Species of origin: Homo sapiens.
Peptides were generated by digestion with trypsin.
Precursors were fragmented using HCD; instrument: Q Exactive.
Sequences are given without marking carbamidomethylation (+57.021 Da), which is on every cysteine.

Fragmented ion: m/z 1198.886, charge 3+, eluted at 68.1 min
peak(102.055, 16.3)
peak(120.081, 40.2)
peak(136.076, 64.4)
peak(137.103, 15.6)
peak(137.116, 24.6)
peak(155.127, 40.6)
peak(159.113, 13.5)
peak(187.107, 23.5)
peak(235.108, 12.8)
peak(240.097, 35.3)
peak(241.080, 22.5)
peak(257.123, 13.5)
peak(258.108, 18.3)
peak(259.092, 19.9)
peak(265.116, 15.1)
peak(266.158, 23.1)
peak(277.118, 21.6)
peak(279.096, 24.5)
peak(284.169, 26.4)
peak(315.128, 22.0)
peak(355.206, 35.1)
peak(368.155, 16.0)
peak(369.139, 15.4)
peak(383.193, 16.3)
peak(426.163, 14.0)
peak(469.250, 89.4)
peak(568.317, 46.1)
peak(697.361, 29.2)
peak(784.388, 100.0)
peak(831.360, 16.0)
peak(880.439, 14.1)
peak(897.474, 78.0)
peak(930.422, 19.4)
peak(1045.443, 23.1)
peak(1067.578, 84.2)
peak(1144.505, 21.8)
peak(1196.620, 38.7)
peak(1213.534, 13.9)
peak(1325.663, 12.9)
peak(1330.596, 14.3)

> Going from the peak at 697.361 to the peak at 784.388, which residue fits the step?
The spacing of 87.027 matches serine (S), whose residue mass is 87.032.

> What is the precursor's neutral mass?
3593.636 Da = 3 × (m/z − 1.00728).

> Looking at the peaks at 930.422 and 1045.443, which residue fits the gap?
Gap 115.021: aspartate (D), residue mass 115.027.

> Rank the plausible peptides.
1. YTEEGK(+8)DVDVSVYDFEEEQQEGLLSEVNAEK(+8) (confident)

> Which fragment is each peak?
- imm. E, 102.055
- imm. F, 120.081
- imm. Y, 136.076
- y1-H2O, 137.116
- y1, 155.127
- internal VS-CO, 159.113
- internal VS, 187.107
- internal EQ-H2O, 240.097
- internal EE-H2O, 241.080
- internal QQ, 257.123
- internal EQ, 258.108
- internal EE, 259.092
- b2, 265.116
- y2-H2O, 266.158
- internal FE, 277.118
- internal YD, 279.096
- y2, 284.169
- internal QEG, 315.128
- y3, 355.206
- internal YDF, 426.163
- y4, 469.250
- y5, 568.317
- y6, 697.361
- y7, 784.388
- b7, 831.360
- y8-NH3, 880.439
- y8, 897.474
- b8, 930.422
- b9, 1045.443
- y10, 1067.578
- y11, 1196.620
- b11-H2O, 1213.534

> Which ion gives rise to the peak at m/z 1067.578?
The m/z 1067.578 peak is y10, meaning the last 10 residues (GLLSEVNAEK), charge 1+.

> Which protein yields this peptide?
Transcriptional repressor CTCF (CTCF, P49711), residues 214 to 244.